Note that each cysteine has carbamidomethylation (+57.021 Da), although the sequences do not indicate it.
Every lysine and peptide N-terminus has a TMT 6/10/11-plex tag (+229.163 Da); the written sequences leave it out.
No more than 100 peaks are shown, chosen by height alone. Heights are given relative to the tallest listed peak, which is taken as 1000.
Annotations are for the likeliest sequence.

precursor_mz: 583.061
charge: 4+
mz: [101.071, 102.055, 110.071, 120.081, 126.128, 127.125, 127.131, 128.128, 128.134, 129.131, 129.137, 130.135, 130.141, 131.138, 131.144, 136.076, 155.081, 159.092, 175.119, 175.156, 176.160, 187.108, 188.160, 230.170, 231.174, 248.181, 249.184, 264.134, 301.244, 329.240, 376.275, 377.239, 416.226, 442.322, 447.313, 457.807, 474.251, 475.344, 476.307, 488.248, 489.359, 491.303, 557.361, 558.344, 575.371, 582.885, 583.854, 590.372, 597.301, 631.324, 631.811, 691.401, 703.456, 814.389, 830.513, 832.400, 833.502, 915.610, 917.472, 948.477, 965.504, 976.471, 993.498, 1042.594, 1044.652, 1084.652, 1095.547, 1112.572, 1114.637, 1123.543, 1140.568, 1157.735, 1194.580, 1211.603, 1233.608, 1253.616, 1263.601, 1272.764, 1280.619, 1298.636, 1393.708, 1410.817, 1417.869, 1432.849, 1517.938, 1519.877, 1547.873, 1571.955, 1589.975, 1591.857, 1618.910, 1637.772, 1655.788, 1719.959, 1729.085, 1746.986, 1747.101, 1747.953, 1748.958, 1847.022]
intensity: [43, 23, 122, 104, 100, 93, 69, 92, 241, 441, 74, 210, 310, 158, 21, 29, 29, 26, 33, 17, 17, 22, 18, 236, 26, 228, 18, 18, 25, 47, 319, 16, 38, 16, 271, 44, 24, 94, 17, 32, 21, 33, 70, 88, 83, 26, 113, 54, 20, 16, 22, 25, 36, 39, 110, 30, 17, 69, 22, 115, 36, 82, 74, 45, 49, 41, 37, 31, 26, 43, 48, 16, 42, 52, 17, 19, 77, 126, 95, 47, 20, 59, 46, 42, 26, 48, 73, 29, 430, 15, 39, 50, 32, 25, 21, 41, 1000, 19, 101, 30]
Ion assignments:
101.071	immonium Q
102.055	immonium E
110.071	immonium H
120.081	immonium F
126.128	tag reporter
127.125	tag reporter
127.131	tag reporter
128.128	tag reporter
128.134	tag reporter
129.131	tag reporter
129.137	tag reporter
130.135	tag reporter
130.141	tag reporter
131.138	tag reporter
131.144	tag reporter
136.076	immonium Y
230.170	intact tag
231.174	intact tag iso1
376.275	y1
447.313	y2
488.248	b6-H2O++
557.361	y3-H2O
558.344	y3-NH3
575.371	y3
597.301	b8-H2O++
965.504	a6
976.471	b6-NH3
993.498	b6
1112.572	a7
1123.543	b7-NH3
1140.568	b7
1194.580	b8-NH3
1211.603	b8
1280.619	b9-H2O
1298.636	b9
1393.708	b10-H2O
1637.772	b12-H2O
1655.788	b12
Leading candidate: QYTSFHFASLEDVQAK 99%
Modifications: only the fixed ones
Monoisotopic mass: 2328.2156 Da
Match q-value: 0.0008
Protein match: Serpin B3 (SERPINB3, P29508)
Position in protein: 215-230
Taxon: Homo sapiens
Residues whose order the peaks leave open: Q1-H6, L10-D12

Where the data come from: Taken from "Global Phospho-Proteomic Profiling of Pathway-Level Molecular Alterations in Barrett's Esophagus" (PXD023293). This one is from Homo sapiens. Recorded for this sample: material: esophageal biopsy; multiplexed: Barrett's esophagus, paired adjacent normal and non-Barrett's control biopsies. The proteins had been digested by trypsin. Mass spectrometer used: Q Exactive HF-X. The peak lists were processed by MaxQuant, which moves fragments of known charge to their 1+ m/z.